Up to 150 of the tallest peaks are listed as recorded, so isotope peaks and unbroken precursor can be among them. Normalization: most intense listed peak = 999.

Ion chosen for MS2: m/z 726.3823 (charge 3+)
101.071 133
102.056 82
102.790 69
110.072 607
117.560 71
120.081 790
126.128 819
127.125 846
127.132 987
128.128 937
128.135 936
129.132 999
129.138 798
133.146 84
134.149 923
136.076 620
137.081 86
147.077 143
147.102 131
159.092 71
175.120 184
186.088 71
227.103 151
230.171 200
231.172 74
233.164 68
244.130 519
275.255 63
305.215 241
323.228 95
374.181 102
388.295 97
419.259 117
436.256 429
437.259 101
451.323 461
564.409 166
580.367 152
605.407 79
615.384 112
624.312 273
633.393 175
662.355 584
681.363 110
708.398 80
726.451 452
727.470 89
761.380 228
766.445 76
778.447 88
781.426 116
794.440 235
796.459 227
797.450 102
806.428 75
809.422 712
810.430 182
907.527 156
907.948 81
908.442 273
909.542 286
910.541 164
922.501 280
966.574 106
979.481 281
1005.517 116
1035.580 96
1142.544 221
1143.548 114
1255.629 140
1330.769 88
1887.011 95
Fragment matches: 129.132 -> reporter; 127.132 -> reporter; 128.128 -> reporter; 128.135 -> reporter; 134.149 -> reporter; 127.125 -> reporter; 126.128 -> reporter; 129.138 -> reporter; 120.081 -> imm(F); 809.422 -> b4; 136.076 -> imm(Y); 110.072 -> imm(H); 662.355 -> b3; 436.256 -> b1; 979.481 -> y8; 922.501 -> b5; 908.442 -> y7; 624.312 -> y5; 305.215 -> tag ion; 761.380 -> y6; 1142.544 -> y9; 175.120 -> y1; 810.430 -> b4 isotope; 227.103 -> PE internal; 1255.629 -> y10; 101.071 -> imm(Q); 781.426 -> a4; 1143.548 -> y9 isotope; 437.259 -> b1 isotope; 137.081 -> imm(Y) isotope; 133.146 -> reporter; 102.056 -> imm(E)
Possible identities: {"(tmtpro)-MPEFILYAFHSAYQR": "secure, 99%"}
Mods: a TMTpro tag on the N-terminus | Elemental formula: C97[13C]7H150N22[15N]2O25S | Backbone bonds with an ion: 10 of 14 | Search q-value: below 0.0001 | Source protein: Ectopic P granules protein 5 homolog (Epg5, Q80TA9) | Species: Mus musculus | Measured neutral mass: 2176.125 Da | Residues whose order the peaks leave open: P2-E3, S11-Q14

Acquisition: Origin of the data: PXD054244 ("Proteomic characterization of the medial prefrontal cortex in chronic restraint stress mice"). Material from Mus musculus was analysed. Protein digestion was performed with trypsin. Spectrometer: Orbitrap Fusion Lumos.